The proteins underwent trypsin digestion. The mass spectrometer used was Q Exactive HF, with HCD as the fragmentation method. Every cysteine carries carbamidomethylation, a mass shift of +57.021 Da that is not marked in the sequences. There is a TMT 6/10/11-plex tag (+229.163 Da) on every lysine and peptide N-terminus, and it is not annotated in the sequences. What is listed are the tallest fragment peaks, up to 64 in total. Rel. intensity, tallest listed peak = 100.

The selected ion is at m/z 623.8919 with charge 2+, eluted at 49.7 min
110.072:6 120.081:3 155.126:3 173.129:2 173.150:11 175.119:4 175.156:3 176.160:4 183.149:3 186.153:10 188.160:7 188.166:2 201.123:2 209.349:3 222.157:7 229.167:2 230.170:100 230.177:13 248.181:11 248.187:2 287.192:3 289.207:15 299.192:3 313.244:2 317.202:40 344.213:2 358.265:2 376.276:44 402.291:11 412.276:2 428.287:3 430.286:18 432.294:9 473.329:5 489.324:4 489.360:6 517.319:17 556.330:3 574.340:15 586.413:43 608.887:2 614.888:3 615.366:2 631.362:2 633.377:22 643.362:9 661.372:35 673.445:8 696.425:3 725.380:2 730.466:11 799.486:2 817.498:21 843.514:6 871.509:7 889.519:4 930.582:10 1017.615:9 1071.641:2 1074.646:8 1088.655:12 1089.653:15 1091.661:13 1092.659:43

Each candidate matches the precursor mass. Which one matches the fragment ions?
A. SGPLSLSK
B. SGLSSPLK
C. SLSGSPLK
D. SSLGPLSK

C fits best. Count of matched b and y ions: 4 for A, 9 for B, 13 for C and 8 for D.

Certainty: 99%
Fragment matches: 173.129 int(LS-CO); 201.123 int(LS); 230.170 intact tag; 289.207 a1; 317.202 b1; 358.265 y1-H2O; 376.276 y1; 402.291 a2; 412.276 b2-H2O; 430.286 b2; 489.324 a3; 489.360 y2; 517.319 b3; 556.330 b4-H2O; 574.340 b4; 586.413 y3; 614.888 parent-H2O++; 633.377 a5; 643.362 b5-H2O; 661.372 b5; 673.445 y4; 730.466 y5; 799.486 y6-H2O; 817.498 y6; 843.514 a7; 871.509 b7; 930.582 y7